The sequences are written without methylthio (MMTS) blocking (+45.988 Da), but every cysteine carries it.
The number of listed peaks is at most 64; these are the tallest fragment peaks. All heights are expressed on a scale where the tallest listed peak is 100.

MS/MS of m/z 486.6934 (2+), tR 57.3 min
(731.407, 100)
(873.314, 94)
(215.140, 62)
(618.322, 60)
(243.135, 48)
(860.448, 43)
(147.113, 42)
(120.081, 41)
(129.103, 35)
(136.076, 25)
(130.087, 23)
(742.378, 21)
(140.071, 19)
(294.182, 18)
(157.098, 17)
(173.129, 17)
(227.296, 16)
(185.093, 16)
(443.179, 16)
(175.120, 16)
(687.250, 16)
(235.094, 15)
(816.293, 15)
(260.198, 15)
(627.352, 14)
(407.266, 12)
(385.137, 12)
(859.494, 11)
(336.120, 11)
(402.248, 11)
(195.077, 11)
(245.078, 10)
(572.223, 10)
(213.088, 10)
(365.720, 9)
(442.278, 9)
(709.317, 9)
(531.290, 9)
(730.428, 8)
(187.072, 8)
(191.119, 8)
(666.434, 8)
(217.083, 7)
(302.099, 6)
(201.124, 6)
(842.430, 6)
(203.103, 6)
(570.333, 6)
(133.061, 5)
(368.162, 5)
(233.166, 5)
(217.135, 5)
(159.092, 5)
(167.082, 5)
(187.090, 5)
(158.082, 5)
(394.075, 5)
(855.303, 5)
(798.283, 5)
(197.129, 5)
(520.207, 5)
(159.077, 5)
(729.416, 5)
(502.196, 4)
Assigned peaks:
* 120.081 = imm(F)
* 129.103 = a2
* 130.087 = y1-NH3
* 147.113 = y1
* 157.098 = b2
* 294.182 = y2
* 302.099 = int(GED)
* 394.075 = int(DEC)
* 443.179 = y3
* 572.223 = y4
* 687.250 = y5
* 798.283 = y6-H2O
* 816.293 = y6
* 855.303 = y7-H2O
* 873.314 = y7
Leading candidate: VGEDECFK, probability 0.99
Modifications: only the fixed ones | Chemical formula: C40H61N9O15S2 | Theoretical neutral mass: 971.3729 Da | Precursor error: -0.6 ppm | Intensity explained: 32% | Cleavages seen: 7 of 7 | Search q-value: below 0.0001 | Measured neutral mass: 971.372 Da

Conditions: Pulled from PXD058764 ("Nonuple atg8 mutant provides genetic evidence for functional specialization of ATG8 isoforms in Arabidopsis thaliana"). The sample was obtained from Arabidopsis thaliana. Conditions of this sample: strain: Col-0; material: seedlings, 7-day-old; extract: streptavidin pull-down of biotinylated proteins, on-bead trypsin digest. Protease for the digest: trypsin. The fragmentation method was HCD, and the measurements were made on Orbitrap Exploris 480.